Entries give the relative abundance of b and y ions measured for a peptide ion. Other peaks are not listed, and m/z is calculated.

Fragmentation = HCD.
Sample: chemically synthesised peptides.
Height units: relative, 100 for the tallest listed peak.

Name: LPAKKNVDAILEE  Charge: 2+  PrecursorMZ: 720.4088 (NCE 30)
148.060 ... 10.6 [y1]
211.144 ... 10.7 [b2]
277.103 ... 19.2 [y2]
282.181 ... 4.6 [b3]
376.245 ... 0.6 [b7^2]
390.187 ... 23.3 [y3]
410.276 ... 5.5 [b4]
433.758 ... 3.1 [b8^2]
469.277 ... 53.1 [b9^2]
525.819 ... 100.0 [b10^2]
538.371 ... 4.4 [b5]
574.308 ... 1.6 [y5]
582.361 ... 52.4 [b11^2]
615.340 ... 1.6 [y11^2]
646.882 ... 39.6 [b12^2]
652.414 ... 1.9 [b6]
663.867 ... 13.3 [y12^2]
751.482 ... 9.0 [b7]
866.509 ... 8.6 [b8]
937.547 ... 22.7 [b9]
1030.542 ... 2.4 [y9]
1050.631 ... 46.5 [b10]
1158.636 ... 1.4 [y10]
1163.715 ... 19.0 [b11]
1229.674 ... 3.1 [y11]
1292.757 ... 1.8 [b12]
1326.726 ... 0.8 [y12]

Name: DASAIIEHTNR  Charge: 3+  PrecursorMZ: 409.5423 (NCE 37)
175.119 ... 100.0 [y1]
187.071 ... 13.0 [b2]
264.138 ... 12.8 [y4^2]
274.103 ... 1.7 [b3]
289.162 ... 4.7 [y2]
385.201 ... 5.3 [y6^2]
390.210 ... 17.9 [y3]
441.743 ... 2.9 [y7^2]
527.268 ... 28.9 [y4]
656.311 ... 40.0 [y5]
769.395 ... 34.4 [y6]
882.479 ... 4.7 [y7]

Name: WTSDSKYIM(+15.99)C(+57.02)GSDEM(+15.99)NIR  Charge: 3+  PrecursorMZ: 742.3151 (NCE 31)
175.119 ... 26.1 [y1]
288.134 ... 29.9 [b2]
288.203 ... 5.2 [y2]
402.246 ... 12.6 [y3]
440.695 ... 3.4 [y7^2]
469.206 ... 2.6 [y8^2]
549.281 ... 5.2 [y4]
622.739 ... 14.8 [y10^2]
678.324 ... 32.2 [y5]
793.351 ... 34.6 [y6]
824.860 ... 4.1 [y13^2]
868.376 ... 35.7 [y14^2]
868.384 ... 35.7 [b7]
880.383 ... 31.1 [y7]
925.890 ... 14.7 [y15^2]
937.404 ... 100.0 [y8]
969.406 ... 85.0 [y16^2]
1019.929 ... 37.7 [y17^2]
1097.435 ... 40.5 [y9]
1244.470 ... 22.0 [y10]
1357.554 ... 12.8 [y11]

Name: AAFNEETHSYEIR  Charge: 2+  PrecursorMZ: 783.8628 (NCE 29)
143.081 ... 12.1 [b2]
175.119 ... 40.7 [y1]
288.203 ... 76.8 [y2]
290.150 ... 12.3 [b3]
404.193 ... 4.8 [b4]
417.246 ... 13.4 [y3]
453.227 ... 5.6 [y7^2]
517.749 ... 5.0 [y8^2]
533.235 ... 15.8 [b5]
580.309 ... 23.6 [y4]
582.270 ... 13.1 [y9^2]
639.291 ... 53.4 [y10^2]
667.341 ... 90.6 [y5]
712.826 ... 100.0 [y11^2]
748.344 ... 23.1 [y12^2]
804.400 ... 75.6 [y6]
900.385 ... 12.1 [b8]
905.448 ... 79.1 [y7]
1034.490 ... 77.6 [y8]
1163.533 ... 57.4 [y9]
1277.576 ... 52.4 [y10]
1279.523 ... 15.1 [b11]
1424.644 ... 12.5 [y11]

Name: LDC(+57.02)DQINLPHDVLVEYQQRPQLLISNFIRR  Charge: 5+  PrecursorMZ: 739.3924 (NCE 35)
175.119 ... 40.8 [y1]
229.118 ... 33.5 [b2]
296.190 ... 3.6 [y4^2]
353.211 ... 2.2 [y5^2]
389.149 ... 11.4 [b3]
396.727 ... 3.5 [y6^2]
453.269 ... 2.9 [y7^2]
504.176 ... 6.4 [b4]
547.662 ... 1.3 [y13^3]
590.348 ... 2.7 [y14^3]
632.234 ... 13.0 [b5]
644.702 ... 19.5 [y15^3]
678.909 ... 7.1 [y11^2]
687.717 ... 7.8 [y16^3]
705.415 ... 5.4 [y5]
720.739 ... 10.2 [y17^3]
745.319 ... 3.0 [b6]
758.434 ... 20.9 [y18^3]
791.457 ... 23.7 [y19^3]
792.448 ... 9.5 [y6]
820.989 ... 1.7 [y13^2]
829.799 ... 33.4 [y20^3]
875.486 ... 29.4 [y21^3]
885.018 ... 2.3 [y14^2]
907.836 ... 100.0 [y22^3]
945.531 ... 10.5 [y23^3]
966.550 ... 7.9 [y15^2]
983.545 ... 15.1 [y24^3]
1021.240 ... 5.2 [y25^3]
1031.071 ... 6.8 [y16^2]
1080.605 ... 10.2 [y17^2]
1137.147 ... 8.0 [y18^2]
1186.682 ... 6.9 [y19^2]
1244.195 ... 10.3 [y20^2]
1361.251 ... 2.5 [y22^2]

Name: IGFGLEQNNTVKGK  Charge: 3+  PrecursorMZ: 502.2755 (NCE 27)
147.113 ... 1.3 [y1]
171.113 ... 13.4 [b2]
204.134 ... 10.4 [y2]
266.676 ... 0.3 [y5^2]
318.181 ... 2.7 [b3]
323.698 ... 0.3 [y6^2]
332.229 ... 6.9 [y3]
375.203 ... 3.5 [b4]
380.719 ... 1.3 [y7^2]
431.298 ... 3.2 [y4]
444.749 ... 2.4 [y8^2]
488.287 ... 1.2 [b5]
509.270 ... 8.4 [y9^2]
532.345 ... 3.5 [y5]
565.812 ... 8.9 [y10^2]
594.323 ... 38.5 [y11^2]
617.329 ... 0.8 [b6]
646.388 ... 3.2 [y6]
667.857 ... 40.1 [y12^2]
679.857 ... 0.7 [b13^2]
696.367 ... 100.0 [y13^2]
745.388 ... 0.7 [b7]
760.431 ... 5.6 [y7]
888.490 ... 5.5 [y8]
1017.532 ... 6.6 [y9]
1130.616 ... 0.4 [y10]
1187.638 ... 1.2 [y11]

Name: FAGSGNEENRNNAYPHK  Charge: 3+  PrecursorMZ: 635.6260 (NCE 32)
147.113 ... 4.5 [y1]
191.116 ... 69.4 [y3^2]
219.113 ... 34.6 [b2]
276.134 ... 4.6 [b3]
284.172 ... 12.3 [y2]
381.224 ... 50.9 [y3]
544.288 ... 4.4 [y4]
557.281 ... 4.5 [y9^2]
615.325 ... 1.3 [y5]
621.802 ... 4.8 [y10^2]
645.777 ... 0.8 [b12^2]
686.324 ... 5.0 [y11^2]
743.345 ... 4.7 [y12^2]
771.856 ... 21.1 [y13^2]
815.372 ... 13.7 [y14^2]
843.883 ... 100.0 [y15^2]
879.401 ... 42.6 [y16^2]
1113.555 ... 1.3 [y9]